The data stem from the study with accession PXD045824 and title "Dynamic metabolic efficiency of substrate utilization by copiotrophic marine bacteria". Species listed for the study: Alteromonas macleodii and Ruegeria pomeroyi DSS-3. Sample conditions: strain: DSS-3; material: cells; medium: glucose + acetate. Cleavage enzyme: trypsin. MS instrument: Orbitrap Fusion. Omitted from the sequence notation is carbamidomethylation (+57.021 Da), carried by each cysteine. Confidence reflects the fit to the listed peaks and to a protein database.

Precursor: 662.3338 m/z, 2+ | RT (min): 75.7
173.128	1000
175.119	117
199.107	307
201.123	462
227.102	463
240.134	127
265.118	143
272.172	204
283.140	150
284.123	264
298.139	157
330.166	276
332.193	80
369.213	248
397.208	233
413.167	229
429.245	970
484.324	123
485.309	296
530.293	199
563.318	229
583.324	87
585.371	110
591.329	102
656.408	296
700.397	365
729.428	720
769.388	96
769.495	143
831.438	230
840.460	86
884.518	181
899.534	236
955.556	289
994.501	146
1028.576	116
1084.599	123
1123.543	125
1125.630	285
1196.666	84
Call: SIEYMGLTPGQK, 99%
Modified residues: none
Formula: C58H94N14O19S
Calculated monoisotopic mass: 1322.6540 Da
Precursor mass error: -0.7 ppm
Source protein: 3-isopropylmalate dehydratase large subunit (leuC, Q5LX06)
Residues whose order the peaks leave open: S1-I2, G6-L7, G10-K12
Assignments: 332.193 y3; 429.245 y4; 530.293 y5; 700.397 y7; 831.438 y8; 994.501 y9; 1123.543 y10; 201.123 b2; 330.166 b3; 173.128 a2; 283.140 internal-PGQ; 369.213 internal-GLTP
Apparently also in the isolation window: KAPEGLPFPAAVK (2+, m/z 662.89): 485.309 y5; 729.428 y7; 840.460 b8; 899.534 y9; 1028.576 y10; 1125.630 y11; 1196.666 y12